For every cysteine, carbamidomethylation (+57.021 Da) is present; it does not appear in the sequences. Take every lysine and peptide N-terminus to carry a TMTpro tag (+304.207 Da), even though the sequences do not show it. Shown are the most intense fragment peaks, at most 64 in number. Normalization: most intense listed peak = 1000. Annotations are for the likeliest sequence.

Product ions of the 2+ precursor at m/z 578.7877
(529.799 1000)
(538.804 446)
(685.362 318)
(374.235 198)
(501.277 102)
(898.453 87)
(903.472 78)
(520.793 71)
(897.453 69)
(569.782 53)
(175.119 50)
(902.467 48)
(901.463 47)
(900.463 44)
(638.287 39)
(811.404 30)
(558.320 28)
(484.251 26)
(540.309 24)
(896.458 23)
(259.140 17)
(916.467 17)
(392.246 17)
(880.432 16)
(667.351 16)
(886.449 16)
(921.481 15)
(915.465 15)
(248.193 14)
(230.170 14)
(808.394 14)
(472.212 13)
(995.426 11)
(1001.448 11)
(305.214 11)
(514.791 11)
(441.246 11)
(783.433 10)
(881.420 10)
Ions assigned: 175.119 = y1; 501.277 = y5; 685.362 = y7; 472.212 = b1; 259.140 = y2-NH3; 484.251 = y5-NH3; 667.351 = y7-H2O; 558.320 = b3-H3PO4; 638.287 = b3-H2O; 783.433 = b6-H3PO4; 529.799 = precursor-H3PO4++; 569.782 = precursor-H2O++; 305.214 = cleaved tag
Assignment: S[+79.9663]PSPGATR
Match confidence: 99%
PTMs: phosphorylation on S1 | Monoisotopic mass: 1155.5610 Da | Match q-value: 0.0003 | Order not fixed by the main ion series: P2-S3, P4-T7

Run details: The sample under study is from Homo sapiens. Sample conditions: run type: fraction series; extract: Fe-NTA phosphopeptide enrichment; fraction: 7. The digest was prepared with trypsin. How were the spectra acquired? On Orbitrap Ascend, using HCD.